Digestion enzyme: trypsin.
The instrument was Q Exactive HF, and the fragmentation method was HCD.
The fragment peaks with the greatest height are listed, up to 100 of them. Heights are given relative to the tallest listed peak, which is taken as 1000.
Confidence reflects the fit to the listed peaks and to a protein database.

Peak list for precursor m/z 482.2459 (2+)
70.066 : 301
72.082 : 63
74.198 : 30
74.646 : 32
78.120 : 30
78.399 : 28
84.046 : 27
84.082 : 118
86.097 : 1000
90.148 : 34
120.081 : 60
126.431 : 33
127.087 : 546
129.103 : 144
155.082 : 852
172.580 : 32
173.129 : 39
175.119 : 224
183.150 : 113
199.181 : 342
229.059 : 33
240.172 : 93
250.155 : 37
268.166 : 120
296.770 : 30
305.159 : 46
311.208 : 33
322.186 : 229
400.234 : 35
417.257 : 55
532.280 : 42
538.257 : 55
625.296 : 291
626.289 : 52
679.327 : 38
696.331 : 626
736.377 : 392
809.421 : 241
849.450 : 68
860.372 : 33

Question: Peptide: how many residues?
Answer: It has 9 residues.

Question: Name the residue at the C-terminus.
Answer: That is arginine (R).

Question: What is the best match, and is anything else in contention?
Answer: GPIASSEFR
Chance of being right: 0.90

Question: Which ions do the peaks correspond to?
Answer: imm(L/I) (86.10), b2 (155.08), y6 (696.33), a2 (127.09), imm(P) (70.07), y5 (625.30), y7 (809.42), y2 (322.19), y1 (175.12), b3 (268.17), a3 (240.17), imm(F) (120.08), y4 (538.26), y2-NH3 (305.16), b3-H2O (250.16), imm(E-H2O) (84.05)

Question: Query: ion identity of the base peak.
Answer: m/z 86.097: imm(L/I), the immonium ion of leucine or isoleucine.

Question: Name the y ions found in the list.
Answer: y1, y2, y4, y5, y6 and y7.